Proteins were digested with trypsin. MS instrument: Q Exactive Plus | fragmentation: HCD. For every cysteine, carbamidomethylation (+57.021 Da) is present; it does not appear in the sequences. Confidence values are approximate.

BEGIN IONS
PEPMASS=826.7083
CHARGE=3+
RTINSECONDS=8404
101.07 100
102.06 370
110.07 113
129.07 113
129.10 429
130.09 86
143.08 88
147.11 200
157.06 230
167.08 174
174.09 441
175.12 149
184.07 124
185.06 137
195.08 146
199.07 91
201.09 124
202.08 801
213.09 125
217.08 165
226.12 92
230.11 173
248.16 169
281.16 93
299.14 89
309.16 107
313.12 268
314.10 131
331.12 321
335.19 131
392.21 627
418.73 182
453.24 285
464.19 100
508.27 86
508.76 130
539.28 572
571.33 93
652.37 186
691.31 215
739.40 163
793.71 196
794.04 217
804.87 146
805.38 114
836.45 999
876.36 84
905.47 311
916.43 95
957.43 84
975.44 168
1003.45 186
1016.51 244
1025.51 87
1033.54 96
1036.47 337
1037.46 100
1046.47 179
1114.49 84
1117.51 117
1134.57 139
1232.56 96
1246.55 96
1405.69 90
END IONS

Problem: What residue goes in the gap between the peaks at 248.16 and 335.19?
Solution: Measured gap 87.03 versus residue mass 87.03: a match to serine (S).

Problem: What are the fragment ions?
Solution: 101.07 (Q immonium), 102.06 (E immonium), 129.10 (y1-H2O), 130.09 (y1-NH3), 143.08 (internal-AA), 147.11 (y1), 174.09 (a2), 184.07 (b2-H2O), 185.06 (b2-NH3), 199.07 (internal-SE-H2O), 201.09 (internal-AE), 202.08 (b2), 217.08 (internal-SE), 230.11 (internal-TQ), 248.16 (y2), 313.12 (b3-H2O), 314.10 (b3-NH3), 331.12 (b3), 335.19 (y3), 392.21 (y4), 418.73 (y8^2), 453.24 (y9-H3PO4^2), 539.28 (y5), 652.37 (y6), 739.40 (y7), 836.45 (y8), 876.36 (b8), 905.47 (y9-H3PO4), 957.43 (b9-H2O), 975.44 (b9), 1003.45 (y9), 1025.51 (y20-H3PO4^2), 1033.54 (y10-H3PO4), 1046.47 (b10), 1114.49 (y10-NH3), 1117.51 (b11), 1134.57 (y11-H3PO4), 1232.56 (y11), 1246.55 (b12), 1405.69 (y14-H3PO4)

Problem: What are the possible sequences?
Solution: NSESESNKVAAETQS[+79.9663]PSLFGSTK
Probability correct: 99%

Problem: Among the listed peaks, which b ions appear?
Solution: b2, b3, b8, b9, b10, b11 and b12.

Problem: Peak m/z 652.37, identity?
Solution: m/z 652.37 is assigned as y6, that is, the last 6 residues (LFGSTK), charge 1+.

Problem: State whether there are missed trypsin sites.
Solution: Missed sites: 1, after K8.

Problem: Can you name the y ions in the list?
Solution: y1, y2, y3, y4, y5, y6, y7, y8, y9 and y11.